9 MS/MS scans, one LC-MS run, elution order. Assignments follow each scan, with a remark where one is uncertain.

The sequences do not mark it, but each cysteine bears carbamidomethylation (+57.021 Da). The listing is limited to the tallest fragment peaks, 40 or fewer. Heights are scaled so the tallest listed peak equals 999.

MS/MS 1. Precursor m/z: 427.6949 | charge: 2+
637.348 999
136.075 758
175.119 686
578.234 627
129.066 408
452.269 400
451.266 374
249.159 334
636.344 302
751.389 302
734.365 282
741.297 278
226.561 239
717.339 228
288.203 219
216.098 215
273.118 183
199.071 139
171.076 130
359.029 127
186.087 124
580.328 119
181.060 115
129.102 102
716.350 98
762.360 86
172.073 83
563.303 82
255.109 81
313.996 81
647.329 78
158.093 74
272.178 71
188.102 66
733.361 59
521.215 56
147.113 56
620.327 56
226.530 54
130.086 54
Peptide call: LYGACDR
P(correct): 0.85
Monoisotopic mass: 853.3752 Da | Error: +0.0 ppm | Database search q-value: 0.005 | Precursor neutral mass: 853.375 Da
Assignments:
- 136.075: Y immonium
- 158.093: y1-NH3
- 175.119: y1
- 249.159: a2
- 273.118: y2-NH3
- 521.215: y4
- 578.234: y5
- 741.297: y6

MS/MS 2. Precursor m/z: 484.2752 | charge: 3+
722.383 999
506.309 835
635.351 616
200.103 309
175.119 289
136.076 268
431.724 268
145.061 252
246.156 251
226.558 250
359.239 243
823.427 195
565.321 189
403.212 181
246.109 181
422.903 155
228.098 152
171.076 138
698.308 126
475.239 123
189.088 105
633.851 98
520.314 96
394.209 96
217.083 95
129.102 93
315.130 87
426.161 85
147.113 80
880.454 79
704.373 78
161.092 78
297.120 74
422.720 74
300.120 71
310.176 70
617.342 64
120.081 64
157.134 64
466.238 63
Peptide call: ALHALRDELVSAR
P(correct): 0.65
Precursor neutral mass: 1449.804 Da
Assignments:
- 157.134: a2
- 175.119: y1
- 246.156: y2
- 422.903: y11+++
- 506.309: b5
- 565.321: y10++
- 633.851: y11++
Probable co-eluting peptide: SGTSEFLAR (2+, m/z 484.25): b2 145.061, b3 246.109, y3 359.239, y5 635.351, y6 722.383, y7 823.427, y8 880.454

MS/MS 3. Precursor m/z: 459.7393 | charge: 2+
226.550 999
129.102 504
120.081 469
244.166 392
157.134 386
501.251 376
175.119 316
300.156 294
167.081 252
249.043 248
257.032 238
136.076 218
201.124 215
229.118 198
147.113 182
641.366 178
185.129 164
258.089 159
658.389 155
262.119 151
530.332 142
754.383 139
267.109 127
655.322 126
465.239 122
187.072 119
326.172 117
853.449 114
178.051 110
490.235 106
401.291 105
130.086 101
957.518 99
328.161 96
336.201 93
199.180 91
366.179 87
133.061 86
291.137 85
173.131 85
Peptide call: EMQELLR
P(correct): 0.75
Precursor neutral mass: 917.464 Da
Assignments:
- 175.119: y1
- 401.291: y3
- 530.332: y4
- 641.366: y5-NH3
- 658.389: y5

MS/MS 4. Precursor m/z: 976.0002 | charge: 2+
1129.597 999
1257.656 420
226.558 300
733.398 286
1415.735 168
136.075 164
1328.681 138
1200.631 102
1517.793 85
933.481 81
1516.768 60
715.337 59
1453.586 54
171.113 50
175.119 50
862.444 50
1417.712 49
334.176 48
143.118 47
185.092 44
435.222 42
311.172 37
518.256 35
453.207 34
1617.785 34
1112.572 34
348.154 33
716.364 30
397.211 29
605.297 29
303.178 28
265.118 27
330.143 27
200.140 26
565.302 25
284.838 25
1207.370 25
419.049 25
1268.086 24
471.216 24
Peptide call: no confident match
Precursor neutral mass: 1949.986 Da

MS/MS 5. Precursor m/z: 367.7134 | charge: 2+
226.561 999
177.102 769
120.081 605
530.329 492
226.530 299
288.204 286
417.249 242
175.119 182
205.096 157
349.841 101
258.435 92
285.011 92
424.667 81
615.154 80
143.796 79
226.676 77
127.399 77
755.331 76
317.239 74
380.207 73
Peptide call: not identified
Precursor neutral mass: 733.412 Da

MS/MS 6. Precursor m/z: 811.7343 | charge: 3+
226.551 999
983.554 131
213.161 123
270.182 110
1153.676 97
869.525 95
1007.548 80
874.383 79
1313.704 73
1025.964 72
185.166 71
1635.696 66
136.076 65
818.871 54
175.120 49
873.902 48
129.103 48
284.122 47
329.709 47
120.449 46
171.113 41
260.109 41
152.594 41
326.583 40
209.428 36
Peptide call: LGVITSVQPTHATSDMWYAEAR
P(correct): 0.60
Precursor neutral mass: 2432.181 Da
Assignments:
- 136.076: Y immonium
- 171.113: b2
- 175.120: y1
- 270.182: b3
- 1025.964: y18++
- 1635.696: y14

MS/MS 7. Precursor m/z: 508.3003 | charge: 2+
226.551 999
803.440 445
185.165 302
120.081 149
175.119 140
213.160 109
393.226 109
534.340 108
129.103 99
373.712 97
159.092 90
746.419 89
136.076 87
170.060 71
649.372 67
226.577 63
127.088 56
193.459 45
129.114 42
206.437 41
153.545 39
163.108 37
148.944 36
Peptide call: unassigned
Precursor neutral mass: 1014.586 Da

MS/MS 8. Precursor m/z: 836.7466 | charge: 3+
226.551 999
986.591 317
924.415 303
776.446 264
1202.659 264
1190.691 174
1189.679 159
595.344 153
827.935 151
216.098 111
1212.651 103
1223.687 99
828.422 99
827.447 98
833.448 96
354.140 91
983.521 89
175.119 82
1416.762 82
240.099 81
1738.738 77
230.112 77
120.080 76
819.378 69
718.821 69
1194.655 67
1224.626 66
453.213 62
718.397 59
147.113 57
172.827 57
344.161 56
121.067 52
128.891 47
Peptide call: TNVGTHFLLTQLCVPYMEEQK
P(correct): 0.80
Precursor neutral mass: 2507.218 Da
Assignments:
- 120.080: F immonium
- 147.113: y1
- 216.098: b2
- 924.415: y7
- 983.521: b9
- 1212.651: b11

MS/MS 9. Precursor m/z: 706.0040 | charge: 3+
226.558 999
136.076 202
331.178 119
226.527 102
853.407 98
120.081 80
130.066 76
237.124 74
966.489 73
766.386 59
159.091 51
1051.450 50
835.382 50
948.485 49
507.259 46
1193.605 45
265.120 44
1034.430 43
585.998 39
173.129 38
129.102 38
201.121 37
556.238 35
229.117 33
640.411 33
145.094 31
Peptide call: unknown
Precursor neutral mass: 2114.990 Da

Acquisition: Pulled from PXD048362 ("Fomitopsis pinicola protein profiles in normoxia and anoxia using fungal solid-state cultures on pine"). Species of origin: Fomitopsis pinicola. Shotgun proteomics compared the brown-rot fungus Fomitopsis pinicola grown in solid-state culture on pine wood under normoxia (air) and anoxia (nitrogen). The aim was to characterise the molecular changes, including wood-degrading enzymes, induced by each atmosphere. Protein cleavage by trypsin. The spectra were recorded on Orbitrap Exploris 480.